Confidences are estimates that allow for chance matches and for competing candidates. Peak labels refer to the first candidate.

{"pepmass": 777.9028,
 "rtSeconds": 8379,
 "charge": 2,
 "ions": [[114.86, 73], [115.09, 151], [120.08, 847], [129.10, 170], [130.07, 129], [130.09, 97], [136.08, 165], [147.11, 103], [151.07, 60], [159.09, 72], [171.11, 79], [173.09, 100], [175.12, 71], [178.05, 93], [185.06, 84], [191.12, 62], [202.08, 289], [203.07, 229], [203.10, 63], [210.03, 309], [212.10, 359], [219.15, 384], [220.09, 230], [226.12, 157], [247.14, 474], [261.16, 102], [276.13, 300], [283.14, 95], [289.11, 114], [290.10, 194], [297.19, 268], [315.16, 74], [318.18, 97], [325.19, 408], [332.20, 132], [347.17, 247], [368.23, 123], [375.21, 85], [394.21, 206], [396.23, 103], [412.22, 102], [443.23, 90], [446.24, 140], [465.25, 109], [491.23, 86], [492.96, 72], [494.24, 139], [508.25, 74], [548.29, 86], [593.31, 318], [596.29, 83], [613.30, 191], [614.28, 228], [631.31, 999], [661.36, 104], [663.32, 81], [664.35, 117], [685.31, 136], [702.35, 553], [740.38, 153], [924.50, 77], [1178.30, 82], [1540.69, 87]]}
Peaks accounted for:
  120.08 imm F
  171.11 internal GL
  202.08 y2-18
  203.07 y2-17
  212.10 internal PGG
  219.15 a2
  220.09 y2
  226.12 internal APG
  247.14 b2
  261.16 internal FI
  276.13 internal FQ
  283.14 internal APGG
  289.11 y3-18
  290.10 y3-17
  325.19 internal PGGL
  332.20 internal AFI
  347.17 internal FQA
  375.21 internal VFQ
  394.21 b3
  412.22 internal PGGLS
  446.24 internal VFQA
  494.24 internal FQAF
  593.31 b5
  613.30 y7-18
  614.28 y7-17
  631.31 y7
  685.31 y8-17
  702.35 y8
  740.38 b6
  924.50 b8
Call: FVFQAFIAPGGLSNS (confident, 99%)
Modified residues: none | Molecular formula: C74H107N17O20 | Backbone bonds with an ion: 7 of 14 | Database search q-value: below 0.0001 | Organism: Leishmania tarentolae | Order not fixed by the main ion series: F1-V2, Q4-A5, P9-S13, N14-S15

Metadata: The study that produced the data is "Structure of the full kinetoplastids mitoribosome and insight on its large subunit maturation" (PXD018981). The study covers Leishmania tarentolae and Trypanosoma cruzi cruzi. Cleavage enzyme: trypsin. Fragmentation by HCD; spectra measured on Q Exactive.